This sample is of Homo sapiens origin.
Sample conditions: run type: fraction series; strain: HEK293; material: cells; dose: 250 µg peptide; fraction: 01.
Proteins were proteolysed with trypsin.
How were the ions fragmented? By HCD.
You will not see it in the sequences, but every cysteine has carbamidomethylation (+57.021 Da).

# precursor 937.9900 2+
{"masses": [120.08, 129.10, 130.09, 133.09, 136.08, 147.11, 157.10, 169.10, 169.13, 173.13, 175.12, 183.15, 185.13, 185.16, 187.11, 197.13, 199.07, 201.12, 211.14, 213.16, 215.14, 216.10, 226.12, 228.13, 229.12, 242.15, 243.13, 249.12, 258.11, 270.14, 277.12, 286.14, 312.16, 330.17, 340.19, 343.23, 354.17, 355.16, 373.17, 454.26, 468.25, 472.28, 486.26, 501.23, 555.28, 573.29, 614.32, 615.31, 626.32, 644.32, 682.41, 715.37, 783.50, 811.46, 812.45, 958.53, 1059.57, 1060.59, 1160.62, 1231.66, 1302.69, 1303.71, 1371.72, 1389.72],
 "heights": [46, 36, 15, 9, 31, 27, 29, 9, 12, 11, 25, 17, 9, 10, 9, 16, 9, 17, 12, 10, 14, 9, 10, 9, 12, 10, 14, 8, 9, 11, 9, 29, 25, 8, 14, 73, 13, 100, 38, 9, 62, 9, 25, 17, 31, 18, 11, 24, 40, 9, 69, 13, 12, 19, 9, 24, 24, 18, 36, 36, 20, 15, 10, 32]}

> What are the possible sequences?
1) [Carbamyl]-LESLSAATTFEPLEPVK (firm, 99%)

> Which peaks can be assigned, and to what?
{"immonium F": 120.08, "a1": 129.10, "y1-NH3": 130.09, "y1": 147.11, "b1": 157.10, "int PV-CO": 169.13, "int SL-CO": 173.13, "int PL-CO": 183.15, "int PV": 197.13, "int SL": 201.12, "int PL": 211.14, "int LE-CO": 215.14, "int LE": 243.13, "int TF": 249.12, "int FE": 277.12, "b2": 286.14, "int ESL-H2O": 312.16, "int ESL": 330.17, "int EPL": 340.19, "y3": 343.23, "b3-H2O": 355.16, "b3": 373.17, "y4-H2O": 454.26, "b4-H2O": 468.25, "y4": 472.28, "b4": 486.26, "b5-H2O": 555.28, "b5": 573.29, "b6-H2O": 626.32, "b6": 644.32, "y6": 682.41, "b7": 715.37, "y7": 811.46, "y8": 958.53, "y9": 1059.57, "y10": 1160.62, "y11": 1231.66, "y12": 1302.69, "y13-H2O": 1371.72, "y13": 1389.72}

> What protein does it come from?
Nuclear pore complex protein Nup93 (NUP93, Q8N1F7), residues 78 to 94.

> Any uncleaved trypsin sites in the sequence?
No missed sites.

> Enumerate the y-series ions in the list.
y1, y3, y4, y6, y7, y8, y9, y10, y11, y12 and y13.

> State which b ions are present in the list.
b1, b2, b3, b4, b5, b6 and b7.